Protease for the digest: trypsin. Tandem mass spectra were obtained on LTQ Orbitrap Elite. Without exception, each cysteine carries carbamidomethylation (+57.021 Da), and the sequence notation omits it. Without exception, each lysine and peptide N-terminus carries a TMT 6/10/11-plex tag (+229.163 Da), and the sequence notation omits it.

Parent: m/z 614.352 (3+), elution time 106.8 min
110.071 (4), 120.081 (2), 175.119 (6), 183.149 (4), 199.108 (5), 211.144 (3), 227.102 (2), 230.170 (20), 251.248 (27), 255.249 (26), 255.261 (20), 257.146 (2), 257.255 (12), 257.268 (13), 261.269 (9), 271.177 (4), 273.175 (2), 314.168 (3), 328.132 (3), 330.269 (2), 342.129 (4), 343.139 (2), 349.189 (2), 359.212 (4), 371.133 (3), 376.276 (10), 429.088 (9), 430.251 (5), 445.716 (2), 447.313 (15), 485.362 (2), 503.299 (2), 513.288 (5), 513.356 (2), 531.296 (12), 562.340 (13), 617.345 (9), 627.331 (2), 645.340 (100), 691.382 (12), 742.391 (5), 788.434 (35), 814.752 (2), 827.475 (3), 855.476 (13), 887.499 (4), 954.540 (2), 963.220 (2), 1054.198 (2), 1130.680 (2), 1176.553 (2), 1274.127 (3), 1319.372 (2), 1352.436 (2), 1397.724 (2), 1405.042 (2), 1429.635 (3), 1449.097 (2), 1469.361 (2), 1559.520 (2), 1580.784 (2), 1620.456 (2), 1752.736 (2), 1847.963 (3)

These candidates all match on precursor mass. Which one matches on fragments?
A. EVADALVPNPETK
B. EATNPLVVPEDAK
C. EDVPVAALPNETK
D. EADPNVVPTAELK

Option B: EATNPLVVPEDAK. Matching the b and y ions to the spectrum gives 2 for A, 13 for B, 2 for C and 3 for D.

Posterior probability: 0.99
Peak assignments: 183.149 (PL-CO internal); 199.108 (PE-CO internal); 211.144 (PL internal); 227.102 (PE internal); 230.170 (cleaved tag); 342.129 (PED internal); 359.212 (b1); 376.276 (y1); 430.251 (b2); 447.313 (y2); 503.299 (a3); 513.288 (b3-H2O); 531.296 (b3); 562.340 (y3); 617.345 (a4); 627.331 (b4-H2O); 645.340 (b4); 691.382 (y4); 742.391 (b5); 788.434 (y5); 855.476 (b6); 887.499 (y6); 954.540 (b7)